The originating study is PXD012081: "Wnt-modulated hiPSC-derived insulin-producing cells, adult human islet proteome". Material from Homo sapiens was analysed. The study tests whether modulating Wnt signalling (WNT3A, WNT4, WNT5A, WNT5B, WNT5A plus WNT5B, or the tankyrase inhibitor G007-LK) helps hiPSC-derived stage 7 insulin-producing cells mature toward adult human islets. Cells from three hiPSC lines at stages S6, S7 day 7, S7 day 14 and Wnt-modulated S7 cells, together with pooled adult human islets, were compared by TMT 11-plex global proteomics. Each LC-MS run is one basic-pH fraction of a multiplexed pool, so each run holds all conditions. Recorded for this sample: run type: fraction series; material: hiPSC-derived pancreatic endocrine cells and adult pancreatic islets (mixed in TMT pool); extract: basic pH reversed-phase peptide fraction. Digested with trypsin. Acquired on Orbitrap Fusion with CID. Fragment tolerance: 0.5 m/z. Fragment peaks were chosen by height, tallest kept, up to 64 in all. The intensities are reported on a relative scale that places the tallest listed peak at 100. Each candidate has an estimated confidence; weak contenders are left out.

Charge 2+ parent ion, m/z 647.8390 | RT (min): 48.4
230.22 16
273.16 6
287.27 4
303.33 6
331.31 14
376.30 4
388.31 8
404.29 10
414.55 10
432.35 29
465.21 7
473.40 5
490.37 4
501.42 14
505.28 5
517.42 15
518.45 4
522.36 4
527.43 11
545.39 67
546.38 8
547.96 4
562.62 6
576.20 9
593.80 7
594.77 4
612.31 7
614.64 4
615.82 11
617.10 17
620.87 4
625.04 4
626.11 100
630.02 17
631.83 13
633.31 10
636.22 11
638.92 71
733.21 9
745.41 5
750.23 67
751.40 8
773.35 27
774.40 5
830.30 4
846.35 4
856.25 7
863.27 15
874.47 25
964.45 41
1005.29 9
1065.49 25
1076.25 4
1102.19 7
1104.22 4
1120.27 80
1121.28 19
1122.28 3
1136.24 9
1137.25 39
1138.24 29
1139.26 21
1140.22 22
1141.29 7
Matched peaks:
| m/z | ion |
|---|---|
| 273.16 | y2-NH3 |
| 303.33 | a1 |
| 331.31 | b1 |
| 404.29 | a2 |
| 432.35 | b2 or y7^2+ |
| 505.28 | y4-NH3 |
| 517.42 | a3 |
| 522.36 | y4 |
| 527.43 | b3-H2O |
| 545.39 | b3 |
| 546.38 | b3 iso1 |
| 636.22 | y5-NH3 |
| 638.92 | parent-H2O^2+ |
| 733.21 | y6-NH3 |
| 745.41 | a5 |
| 750.23 | y6 |
| 751.40 | y6 iso1 |
| 773.35 | b5 |
| 774.40 | b5 iso1 |
| 863.27 | y7 |
| 874.47 | b6 |
| 964.45 | y8 |
| 1005.29 | b7 |
| 1120.27 | b8 |
| 1121.28 | b8 iso1 |
Call: [TMT6plex]-TTLPMTMDR 99%
Modified residues: a TMT 6/10/11-plex tag on the N-terminus; Chemical formula: C51[13C]4H96N13[15N]O17S2; Calculated monoisotopic mass: 1293.6624 Da; Intensity explained: 54%; Backbone bonds with an ion: 7 of 8; Source protein: Protogenin (PRTG, Q2VWP7); Species: Homo sapiens; Observed mass: 1293.663 Da; Residues the ladder does not order: P4-M5